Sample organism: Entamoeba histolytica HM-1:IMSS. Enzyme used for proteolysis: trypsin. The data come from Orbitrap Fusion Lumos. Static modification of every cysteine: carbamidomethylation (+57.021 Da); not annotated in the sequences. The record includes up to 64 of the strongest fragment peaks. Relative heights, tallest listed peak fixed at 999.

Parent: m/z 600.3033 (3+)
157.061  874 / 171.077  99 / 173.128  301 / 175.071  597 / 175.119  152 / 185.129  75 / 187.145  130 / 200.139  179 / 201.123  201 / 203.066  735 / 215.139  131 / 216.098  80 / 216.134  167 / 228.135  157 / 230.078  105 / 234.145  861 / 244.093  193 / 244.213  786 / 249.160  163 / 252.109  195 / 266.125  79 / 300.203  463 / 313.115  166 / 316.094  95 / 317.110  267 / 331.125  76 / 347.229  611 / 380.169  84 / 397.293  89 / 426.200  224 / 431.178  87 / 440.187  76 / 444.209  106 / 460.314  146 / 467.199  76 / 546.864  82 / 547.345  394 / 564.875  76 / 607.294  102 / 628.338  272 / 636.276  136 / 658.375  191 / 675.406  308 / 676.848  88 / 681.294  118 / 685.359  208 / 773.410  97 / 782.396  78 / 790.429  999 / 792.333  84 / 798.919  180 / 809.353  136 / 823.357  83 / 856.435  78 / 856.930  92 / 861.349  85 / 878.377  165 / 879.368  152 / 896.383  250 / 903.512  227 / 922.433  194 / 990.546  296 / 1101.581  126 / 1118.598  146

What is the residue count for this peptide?
It has 16 residues.

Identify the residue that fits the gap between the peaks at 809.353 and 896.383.
The gap amounts to 87.030; the matching residue is serine (S) at residue mass 87.032.

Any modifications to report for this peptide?
No, there is none to report.

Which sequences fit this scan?
SDNLNHQSIDQSILSK (high, 99%)

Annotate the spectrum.
internal SI-CO at 173.128, a_2 at 175.071, internal NL-CO at 200.139, internal SI at 201.123, b_2 at 203.066, internal QS at 216.098, y_2-H2O at 216.134, internal NL at 228.135, internal DN at 230.078, y_2 at 234.145, internal DQ at 244.093, internal NH at 252.109, internal HQ at 266.125, internal DQS-H2O at 313.115, b_3 at 317.110, internal DQS at 331.125, y_3 at 347.229, internal NHQ at 380.169, b_8-NH3^2 at 440.187, internal QSID at 444.209, y_4 at 460.314, internal NHQS at 467.199, y_5 at 547.345, y_11^2 at 628.338, y_6-NH3 at 658.375, y_6 at 675.406, y_12-NH3^2 at 676.848, b_6 at 681.294, y_12^2 at 685.359, y_7-NH3 at 773.410, y_7 at 790.429, b_7-NH3 at 792.333, y_14^2 at 798.919, b_7 at 809.353, y_15^2 at 856.435, y_15^2+i at 856.930, b_8-H2O at 878.377, b_8-NH3 at 879.368, b_8 at 896.383, y_8 at 903.512, y_9 at 990.546, y_10-NH3 at 1101.581, y_10 at 1118.598

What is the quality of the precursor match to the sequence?
With a calculated m/z of 600.3025, the error comes to +1.3 ppm.

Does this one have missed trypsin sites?
No.